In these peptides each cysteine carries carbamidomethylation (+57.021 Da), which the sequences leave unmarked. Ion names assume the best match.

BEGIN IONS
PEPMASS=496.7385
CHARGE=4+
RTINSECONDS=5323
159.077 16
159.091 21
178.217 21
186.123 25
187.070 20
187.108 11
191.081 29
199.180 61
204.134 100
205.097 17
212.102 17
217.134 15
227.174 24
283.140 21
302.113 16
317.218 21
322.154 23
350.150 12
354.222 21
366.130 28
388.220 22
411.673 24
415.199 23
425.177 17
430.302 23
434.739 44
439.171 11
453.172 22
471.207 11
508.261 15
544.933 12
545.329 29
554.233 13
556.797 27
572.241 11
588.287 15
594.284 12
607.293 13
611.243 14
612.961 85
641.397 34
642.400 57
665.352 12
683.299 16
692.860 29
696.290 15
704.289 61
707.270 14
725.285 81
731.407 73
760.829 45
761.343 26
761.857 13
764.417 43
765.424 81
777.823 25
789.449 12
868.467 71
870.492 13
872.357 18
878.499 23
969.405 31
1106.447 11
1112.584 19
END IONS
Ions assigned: 204.134 y2, 612.961 y16^3+, 731.407 y6, 868.467 y7, 434.739 y7^2+, 969.405 b9, 692.860 y12^2+, 545.329 y5, 556.797 y9^2+, 186.123 y2-H2O, 777.823 b13^2+, 430.302 y4, 415.199 int(WDL), 453.172 int(GEEH), 283.140 int(ANP), 317.218 y3, 159.091 immonium W, 1112.584 y9, 872.357 b8, 425.177 int(EHSA), 205.097 b2, 439.171 int(HWD), 187.108 y2-NH3
Call: FGEEHSANPFHWDLIGK (prob. 99%)
Mods: none | Calculated monoisotopic mass: 1982.9275 Da | Error: -1.3 ppm | Explained intensity: 43% | Bonds covered: 11 of 16 | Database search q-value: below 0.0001 | Measured neutral mass: 1982.925 Da

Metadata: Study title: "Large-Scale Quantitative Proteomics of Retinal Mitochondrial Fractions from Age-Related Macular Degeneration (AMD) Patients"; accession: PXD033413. The sample was prepared from Homo sapiens. Sample details: material: retinal pigment epithelium, organelle-enriched fraction; clinical group: early AMD (Minnesota Grading System stage 2). Enzyme used for proteolysis: trypsin. Acquisition was done on Orbitrap Fusion Lumos.